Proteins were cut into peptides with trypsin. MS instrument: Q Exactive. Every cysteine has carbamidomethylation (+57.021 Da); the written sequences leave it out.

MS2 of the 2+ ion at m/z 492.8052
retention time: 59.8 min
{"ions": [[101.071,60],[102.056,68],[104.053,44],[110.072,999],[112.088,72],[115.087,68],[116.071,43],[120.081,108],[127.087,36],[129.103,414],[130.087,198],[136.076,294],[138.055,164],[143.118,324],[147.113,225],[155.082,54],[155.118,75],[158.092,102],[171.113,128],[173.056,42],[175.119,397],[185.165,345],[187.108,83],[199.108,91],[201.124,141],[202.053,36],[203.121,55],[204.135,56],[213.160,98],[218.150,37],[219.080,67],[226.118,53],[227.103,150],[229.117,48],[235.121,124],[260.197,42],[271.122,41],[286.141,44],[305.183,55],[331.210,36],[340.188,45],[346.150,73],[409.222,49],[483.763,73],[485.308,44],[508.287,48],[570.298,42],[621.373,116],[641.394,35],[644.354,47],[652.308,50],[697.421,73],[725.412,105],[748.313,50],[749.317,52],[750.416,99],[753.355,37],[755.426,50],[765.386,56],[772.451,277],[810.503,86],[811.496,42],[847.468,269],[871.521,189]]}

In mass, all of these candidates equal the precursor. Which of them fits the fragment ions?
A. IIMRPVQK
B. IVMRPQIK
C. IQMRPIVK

Choice B (IVMRPQIK). Per candidate, the matched b and y ions number 2 for A, 7 for B and 2 for C.

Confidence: 0.99
Fragment assignments: 101.071: imm. Q; 104.053: imm. M; 112.088: imm. R-NH3; 129.103: y1-H2O+; 130.087: y1-NH3+; 147.113: y1+; 185.165: a2+; 213.160: b2+; 260.197: y2+; 485.308: y4+; 697.421: a6+; 725.412: b6+; 755.426: y6-NH3+; 772.451: y6+; 871.521: y7+